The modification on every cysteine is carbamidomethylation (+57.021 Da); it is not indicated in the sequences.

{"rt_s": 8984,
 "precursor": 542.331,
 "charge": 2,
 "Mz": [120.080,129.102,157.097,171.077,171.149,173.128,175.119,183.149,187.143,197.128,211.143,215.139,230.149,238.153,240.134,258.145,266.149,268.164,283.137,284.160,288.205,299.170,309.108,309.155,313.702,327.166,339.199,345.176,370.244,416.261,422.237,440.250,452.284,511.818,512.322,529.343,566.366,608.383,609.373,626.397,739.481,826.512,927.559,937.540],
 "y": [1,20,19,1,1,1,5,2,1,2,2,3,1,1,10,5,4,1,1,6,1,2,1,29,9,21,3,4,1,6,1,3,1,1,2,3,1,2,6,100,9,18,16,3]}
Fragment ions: 175.119 (y_1 +R), 416.261 (y_3 +LQ), 529.343 (y_4 +L), 626.397 (y_5 +P), 313.702 (y_5(2+)), 739.481 (y_6 +I), 370.244 (y_6(2+)), 230.149 (b_2 +KT), 345.176 (b_3 +D), 512.322 (y_4-17), 609.373 (y_5-17), 937.540 (y_8-18), 327.166 (b_3-18), 440.250 (b_4-18), 183.149 (internal IP-28), 211.143 (internal IP), 452.284 (internal PLLQ)
First choice: KTDIPLLQR (prob. 0.99)
Bonds covered: 6 of 8

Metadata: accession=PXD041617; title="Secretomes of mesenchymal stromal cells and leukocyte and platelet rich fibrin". Organism of origin: Homo sapiens. Experimental condition: material: L-PRF conditioned medium; extract: conditioned medium, 3 kDa ultrafiltration. Enzyme used for proteolysis: trypsin. Instrument = LTQ Orbitrap Elite; fragmentation = HCD.